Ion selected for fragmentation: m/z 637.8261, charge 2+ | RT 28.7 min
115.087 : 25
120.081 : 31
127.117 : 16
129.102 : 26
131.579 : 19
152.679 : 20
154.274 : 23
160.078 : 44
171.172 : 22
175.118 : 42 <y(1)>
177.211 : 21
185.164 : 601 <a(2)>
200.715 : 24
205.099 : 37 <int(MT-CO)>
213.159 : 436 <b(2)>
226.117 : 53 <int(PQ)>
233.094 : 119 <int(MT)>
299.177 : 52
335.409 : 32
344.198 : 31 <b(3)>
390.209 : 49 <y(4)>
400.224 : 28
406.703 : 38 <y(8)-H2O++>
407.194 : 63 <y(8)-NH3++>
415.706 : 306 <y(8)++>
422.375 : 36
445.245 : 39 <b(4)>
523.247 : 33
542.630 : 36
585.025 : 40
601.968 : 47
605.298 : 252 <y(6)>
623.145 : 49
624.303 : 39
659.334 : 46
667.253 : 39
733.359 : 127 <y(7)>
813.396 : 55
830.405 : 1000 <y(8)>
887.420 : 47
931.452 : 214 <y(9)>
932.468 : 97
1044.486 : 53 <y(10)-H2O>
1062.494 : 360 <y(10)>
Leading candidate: VIMTPQSQSAGR (firm, 99%)
Mods: none
Formula: C52H91N17O18S
Calculated mass: 1273.6449 Da
Precursor mass error: -5.7 ppm
Share of listed intensity explained: 80%
Source protein: Cyclic AMP-dependent transcription factor ATF-7 (ATF7, P17544)
Position in protein: 472-483
Organism: Homo sapiens
Precursor neutral mass: 1273.638 Da
Residues the ladder does not order: V1-I2, S7-Q8, S9-G11

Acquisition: Source species: Homo sapiens. Precursors were fragmented using HCD.